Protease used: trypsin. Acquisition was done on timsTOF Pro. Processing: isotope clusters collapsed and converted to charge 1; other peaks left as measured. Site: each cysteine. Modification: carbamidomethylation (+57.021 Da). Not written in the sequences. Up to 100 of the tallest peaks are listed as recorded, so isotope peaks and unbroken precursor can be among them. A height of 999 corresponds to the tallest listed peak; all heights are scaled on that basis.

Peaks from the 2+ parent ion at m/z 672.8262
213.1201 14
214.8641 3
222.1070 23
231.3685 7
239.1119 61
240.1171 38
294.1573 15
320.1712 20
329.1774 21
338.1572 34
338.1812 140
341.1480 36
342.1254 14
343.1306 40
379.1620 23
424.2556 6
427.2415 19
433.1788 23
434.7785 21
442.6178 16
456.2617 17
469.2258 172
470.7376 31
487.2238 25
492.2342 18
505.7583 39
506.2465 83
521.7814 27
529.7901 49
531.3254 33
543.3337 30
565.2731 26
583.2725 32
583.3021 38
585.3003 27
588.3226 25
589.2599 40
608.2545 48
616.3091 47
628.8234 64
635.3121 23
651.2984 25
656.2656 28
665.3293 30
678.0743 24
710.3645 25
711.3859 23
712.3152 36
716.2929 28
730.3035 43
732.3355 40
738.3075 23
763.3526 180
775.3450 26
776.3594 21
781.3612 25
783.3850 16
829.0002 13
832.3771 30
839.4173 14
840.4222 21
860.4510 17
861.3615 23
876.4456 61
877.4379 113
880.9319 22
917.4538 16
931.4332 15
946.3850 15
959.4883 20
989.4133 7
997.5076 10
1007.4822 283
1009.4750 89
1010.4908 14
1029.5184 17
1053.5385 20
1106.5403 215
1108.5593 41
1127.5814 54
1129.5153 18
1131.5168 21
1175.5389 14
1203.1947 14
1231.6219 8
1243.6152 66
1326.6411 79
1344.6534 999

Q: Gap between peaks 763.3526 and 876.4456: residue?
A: Gap 113.0930: leucine or isoleucine (L/I), residue mass 113.0841.

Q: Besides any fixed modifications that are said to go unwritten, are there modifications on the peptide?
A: No, nothing to report.

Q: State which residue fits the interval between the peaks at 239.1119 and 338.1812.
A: A gap of 99.0693 fits valine (V), residue mass 99.0684.

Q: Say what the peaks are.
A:
506.2465 y4
763.3526 y7 +GAE
876.4456 y8 +L
1007.4822 y9 +M
1106.5403 y10 +V
1243.6152 y11 +H
239.1119 b2 +TH
338.1812 b3 +V
469.2258 b4 +M
320.1712 b6(2+) +LG
710.3645 b7 +A
839.4173 b8 +E
470.7376 b9(2+) +T
1344.6534 prec

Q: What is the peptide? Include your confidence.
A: THVMLGAETEEK
ID confidence: 99%